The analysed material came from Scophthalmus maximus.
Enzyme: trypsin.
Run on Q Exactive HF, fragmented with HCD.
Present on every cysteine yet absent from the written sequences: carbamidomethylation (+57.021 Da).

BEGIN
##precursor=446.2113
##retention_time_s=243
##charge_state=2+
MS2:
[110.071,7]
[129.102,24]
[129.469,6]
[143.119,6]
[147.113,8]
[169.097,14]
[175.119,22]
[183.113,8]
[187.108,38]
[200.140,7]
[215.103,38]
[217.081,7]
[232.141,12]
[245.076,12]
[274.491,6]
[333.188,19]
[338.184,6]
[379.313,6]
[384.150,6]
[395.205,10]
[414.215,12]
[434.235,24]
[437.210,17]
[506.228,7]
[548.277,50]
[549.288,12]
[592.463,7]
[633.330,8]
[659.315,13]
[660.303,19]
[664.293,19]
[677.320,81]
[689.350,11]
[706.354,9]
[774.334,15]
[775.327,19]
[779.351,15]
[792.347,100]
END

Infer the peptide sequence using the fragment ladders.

The precursor ion (m/z 446.2113, charge 2+) has a neutral mass of 890.408 Da.

The y-ion series, read from the C-terminus, with a start of 19.018 (water plus a proton):
y1 175.119: +156.101 = R
y2 232.141: +57.022 = G
y3 333.188: +101.047 = T
y4 434.235: +101.047 = T
y5 548.277: +114.042 = N
y6 677.320: +129.043 = E
y7 792.347: +115.027 = D
Between the last y ion and the whole peptide (MH+): 99.07 = V

VDENTTGR is the matched peptide, and its calculated mass is 890.409 Da.

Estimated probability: 0.99
Explained peaks: 792.347: y7, 677.320: y6, 548.277: y5, 215.103: b2, 187.108: a2, 434.235: y4, 175.119: y1, 333.188: y3, 775.327: y7-NH3, 437.210: precursor-H2O^2, 774.334: y7-H2O, 659.315: y6-H2O, 232.141: y2, 245.076: int DE, 217.081: int DE-CO